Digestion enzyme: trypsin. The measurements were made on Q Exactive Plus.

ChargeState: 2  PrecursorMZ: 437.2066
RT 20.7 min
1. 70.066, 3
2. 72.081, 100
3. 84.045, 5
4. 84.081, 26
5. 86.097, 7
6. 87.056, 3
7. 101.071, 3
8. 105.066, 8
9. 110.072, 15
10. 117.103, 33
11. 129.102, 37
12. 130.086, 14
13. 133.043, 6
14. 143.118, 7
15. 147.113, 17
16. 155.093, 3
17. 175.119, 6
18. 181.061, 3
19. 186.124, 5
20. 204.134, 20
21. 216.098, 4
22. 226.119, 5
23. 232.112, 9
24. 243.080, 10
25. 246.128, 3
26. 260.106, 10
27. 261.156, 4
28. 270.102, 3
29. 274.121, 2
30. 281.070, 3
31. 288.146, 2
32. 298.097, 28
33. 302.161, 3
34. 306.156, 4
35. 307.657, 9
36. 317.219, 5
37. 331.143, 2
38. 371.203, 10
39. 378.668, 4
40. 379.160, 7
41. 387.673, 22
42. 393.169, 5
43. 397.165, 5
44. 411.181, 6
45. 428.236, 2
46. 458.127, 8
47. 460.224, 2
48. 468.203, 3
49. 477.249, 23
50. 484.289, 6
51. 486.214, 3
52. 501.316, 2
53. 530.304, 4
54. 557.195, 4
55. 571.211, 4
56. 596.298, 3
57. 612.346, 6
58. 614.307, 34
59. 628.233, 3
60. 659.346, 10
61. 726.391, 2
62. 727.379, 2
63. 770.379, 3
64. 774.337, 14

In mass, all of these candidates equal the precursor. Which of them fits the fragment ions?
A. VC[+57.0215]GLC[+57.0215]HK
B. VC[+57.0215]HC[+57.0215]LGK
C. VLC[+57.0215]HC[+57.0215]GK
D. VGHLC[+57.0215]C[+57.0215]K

Answer: B
Counting the matched b and y ions gives 6 for A, 11 for B, 4 for C and 3 for D.

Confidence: 0.99
Identified fragments: imm V = 72.081 | imm K-NH3 = 84.081 | imm L/I = 86.097 | imm H = 110.072 | y1-H2O = 129.102 | y1-NH3 = 130.086 | imm C(cam) = 133.043 | y1 = 147.113 | y2-H2O = 186.124 | y2 = 204.134 | a2 = 232.112 | int(C[+57.0215]L-CO) = 246.128 | b2 = 260.106 | int(C[+57.0215]H-CO) = 270.102 | int(C[+57.0215]L) = 274.121 | int(C[+57.0215]H) = 298.097 | y5++ = 307.657 | y3 = 317.219 | int(C[+57.0215]LG) = 331.143 | y6++ = 387.673 | b3 = 397.165 | int(HC[+57.0215]L) = 411.181 | int(C[+57.0215]HC[+57.0215]) = 458.127 | y4-NH3 = 460.224 | int(HC[+57.0215]LG) = 468.203 | y4 = 477.249 | b4 = 557.195 | int(C[+57.0215]HC[+57.0215]L) = 571.211 | y5 = 614.307 | y6 = 774.337